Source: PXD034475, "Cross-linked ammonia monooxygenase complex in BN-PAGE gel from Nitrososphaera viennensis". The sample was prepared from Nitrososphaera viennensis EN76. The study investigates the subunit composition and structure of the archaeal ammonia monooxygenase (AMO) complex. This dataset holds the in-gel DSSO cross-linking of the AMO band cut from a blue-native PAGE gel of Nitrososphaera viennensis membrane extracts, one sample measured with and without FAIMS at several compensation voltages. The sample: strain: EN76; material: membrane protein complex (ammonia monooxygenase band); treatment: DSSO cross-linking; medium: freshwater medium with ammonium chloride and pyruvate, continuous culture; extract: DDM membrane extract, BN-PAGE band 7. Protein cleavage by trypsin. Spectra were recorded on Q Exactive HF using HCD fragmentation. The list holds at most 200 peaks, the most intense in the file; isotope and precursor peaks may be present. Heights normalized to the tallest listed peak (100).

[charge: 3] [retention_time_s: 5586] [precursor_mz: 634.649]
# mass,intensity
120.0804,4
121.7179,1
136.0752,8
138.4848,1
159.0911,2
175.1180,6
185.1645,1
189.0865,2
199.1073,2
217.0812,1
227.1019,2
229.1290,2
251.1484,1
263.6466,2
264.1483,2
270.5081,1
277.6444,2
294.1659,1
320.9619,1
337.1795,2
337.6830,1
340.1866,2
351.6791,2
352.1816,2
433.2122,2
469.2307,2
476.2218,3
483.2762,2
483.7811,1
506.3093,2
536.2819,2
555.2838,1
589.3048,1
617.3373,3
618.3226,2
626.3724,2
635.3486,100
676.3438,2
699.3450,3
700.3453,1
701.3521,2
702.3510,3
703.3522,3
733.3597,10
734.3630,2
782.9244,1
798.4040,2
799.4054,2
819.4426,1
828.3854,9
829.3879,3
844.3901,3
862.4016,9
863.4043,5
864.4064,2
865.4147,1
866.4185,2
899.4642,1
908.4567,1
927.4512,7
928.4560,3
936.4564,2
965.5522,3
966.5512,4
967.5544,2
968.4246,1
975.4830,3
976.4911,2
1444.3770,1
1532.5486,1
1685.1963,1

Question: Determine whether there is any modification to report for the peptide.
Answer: No modification to report.

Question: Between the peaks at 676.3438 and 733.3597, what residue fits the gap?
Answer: A difference of 57.0159 is observed; it matches glycine (G), residue mass 57.0215.

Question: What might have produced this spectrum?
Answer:
1. LHDGLYEVIEGSLWDR [99%]

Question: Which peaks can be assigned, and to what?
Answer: immonium Y at 136.0752; immonium W at 159.0911; y1 at 175.1180; b2 at 251.1484; y3 at 476.2218; b5 at 536.2819; y4 at 589.3048; y5 at 676.3438; b6 at 699.3450; b6 iso1 at 700.3453; y6 at 733.3597; y6 iso1 at 734.3630; b7 at 828.3854; b7 iso1 at 829.3879; y7-H2O at 844.3901; y7 at 862.4016; y7 iso1 at 863.4043; y7 iso2 at 864.4064; y7 iso3 at 865.4147; b8 at 927.4512; b8 iso1 at 928.4560; y8 at 975.4830; y8 iso1 at 976.4911